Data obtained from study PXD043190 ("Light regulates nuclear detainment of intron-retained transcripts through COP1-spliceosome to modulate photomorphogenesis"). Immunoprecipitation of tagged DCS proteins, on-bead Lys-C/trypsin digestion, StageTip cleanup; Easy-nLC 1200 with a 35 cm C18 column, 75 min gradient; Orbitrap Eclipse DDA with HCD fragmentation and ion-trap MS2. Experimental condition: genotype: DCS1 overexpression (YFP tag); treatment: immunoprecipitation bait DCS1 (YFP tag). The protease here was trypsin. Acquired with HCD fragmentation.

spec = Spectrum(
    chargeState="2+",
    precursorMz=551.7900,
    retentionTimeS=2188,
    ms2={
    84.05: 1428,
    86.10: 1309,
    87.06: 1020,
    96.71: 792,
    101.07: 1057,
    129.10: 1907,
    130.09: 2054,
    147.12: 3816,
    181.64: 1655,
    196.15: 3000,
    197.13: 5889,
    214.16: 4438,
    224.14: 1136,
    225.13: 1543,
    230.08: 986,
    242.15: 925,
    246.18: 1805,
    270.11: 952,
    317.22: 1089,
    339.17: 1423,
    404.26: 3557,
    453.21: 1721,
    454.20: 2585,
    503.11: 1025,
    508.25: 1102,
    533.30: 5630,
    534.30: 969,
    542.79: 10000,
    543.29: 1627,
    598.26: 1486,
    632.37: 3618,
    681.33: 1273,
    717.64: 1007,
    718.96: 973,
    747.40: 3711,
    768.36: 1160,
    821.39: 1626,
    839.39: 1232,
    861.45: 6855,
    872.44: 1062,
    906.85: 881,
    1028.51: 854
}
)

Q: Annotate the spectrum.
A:
y1 +K: 147.12
y2 +V: 246.18
y3 +A: 317.22
y4 +S: 404.26
y5 +E: 533.30
y6 +V: 632.37
y7 +D: 747.40
y8 +N: 861.45
b2 +QL: 242.15
y1-H2O: 129.10
y1-NH3: 130.09
b2-H2O: 224.14
b2-NH3: 225.13
b3-NH3: 339.17
b4-H2O: 453.21
b4-NH3: 454.20
b6-H2O: 681.33
b7-H2O: 768.36
b8-H2O: 839.39
a1: 101.07
a2: 214.16
prec-H2O(2+): 542.79
prec-NH3(2+): 543.29
int ND: 230.08
imm(E-H2O): 84.05
imm(L/I): 86.10
imm(N): 87.06

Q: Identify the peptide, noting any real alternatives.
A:
- QLNDVESAVK (very high, 99%)

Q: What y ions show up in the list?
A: y1, y2, y3, y4, y5, y6, y7 and y8.

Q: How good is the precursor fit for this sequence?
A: The calculated value is m/z 551.7906, and the resulting error is -1.0 ppm.